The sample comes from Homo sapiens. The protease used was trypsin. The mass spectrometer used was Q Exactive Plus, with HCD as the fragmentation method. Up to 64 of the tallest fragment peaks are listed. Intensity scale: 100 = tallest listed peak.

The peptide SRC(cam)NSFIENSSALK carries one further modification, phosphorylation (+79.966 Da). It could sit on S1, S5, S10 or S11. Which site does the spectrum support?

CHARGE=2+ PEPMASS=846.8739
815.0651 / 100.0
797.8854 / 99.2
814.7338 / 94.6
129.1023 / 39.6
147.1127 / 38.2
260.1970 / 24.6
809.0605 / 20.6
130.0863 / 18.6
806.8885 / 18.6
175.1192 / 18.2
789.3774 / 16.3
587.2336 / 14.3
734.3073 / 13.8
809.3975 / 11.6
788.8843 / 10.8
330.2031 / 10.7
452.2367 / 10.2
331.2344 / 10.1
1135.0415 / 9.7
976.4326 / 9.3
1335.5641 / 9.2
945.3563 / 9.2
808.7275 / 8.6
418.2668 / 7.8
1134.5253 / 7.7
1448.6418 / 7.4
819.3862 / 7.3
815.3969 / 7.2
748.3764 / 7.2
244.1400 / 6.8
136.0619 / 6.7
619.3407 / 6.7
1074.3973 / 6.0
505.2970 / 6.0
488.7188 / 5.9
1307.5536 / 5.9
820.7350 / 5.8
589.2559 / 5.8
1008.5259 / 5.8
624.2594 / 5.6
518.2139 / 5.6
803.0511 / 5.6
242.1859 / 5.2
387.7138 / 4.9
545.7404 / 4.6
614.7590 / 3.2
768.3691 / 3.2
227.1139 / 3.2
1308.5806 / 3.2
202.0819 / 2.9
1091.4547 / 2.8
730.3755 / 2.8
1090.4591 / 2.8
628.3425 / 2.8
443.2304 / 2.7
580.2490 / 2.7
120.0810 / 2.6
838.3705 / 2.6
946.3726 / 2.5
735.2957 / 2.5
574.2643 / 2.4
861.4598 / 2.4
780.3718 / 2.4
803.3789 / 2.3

SRC(cam)NS(ph)FIENSSALK, modified at S5. Modification at S5 explains b2 at 244.1400 and b4 at 518.2139; modification at S1 does not. Looking at y6 at 619.3407, y7 at 748.3764 and b7 at 945.3563, the match is with S5, not with S10. A fit to y4 at 418.2668, y7 at 748.3764 and b7 at 945.3563 is obtained with S5 and not with S11.

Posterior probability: 99%
Interpreted peaks: 797.8854: p-H3PO4++, 129.1023: y1-H2O, 147.1127: y1, 260.1970: y2, 130.0863: y1-NH3, 587.2336: b5-H3PO4, 734.3073: b6-H3PO4, 331.2344: y3, 976.4326: b8-H3PO4, 1335.5641: b12-H3PO4, 945.3563: b7, 418.2668: y4, 1448.6418: b13-H3PO4, 748.3764: y7, 244.1400: b2, 619.3407: y6, 1074.3973: b8, 505.2970: y5, 488.7188: b8-H3PO4++, 589.2559: b10-H3PO4++, 1008.5259: y9, 518.2139: b4, 242.1859: y2-H2O, 545.7404: b9-H3PO4++, 227.1139: b2-NH3, 202.0819: int. NS, 1091.4547: b9-H3PO4 13C, 730.3755: y7-H2O, 1090.4591: b9-H3PO4, 120.0810: Imm-F, 838.3705: p-NH3++, 861.4598: y8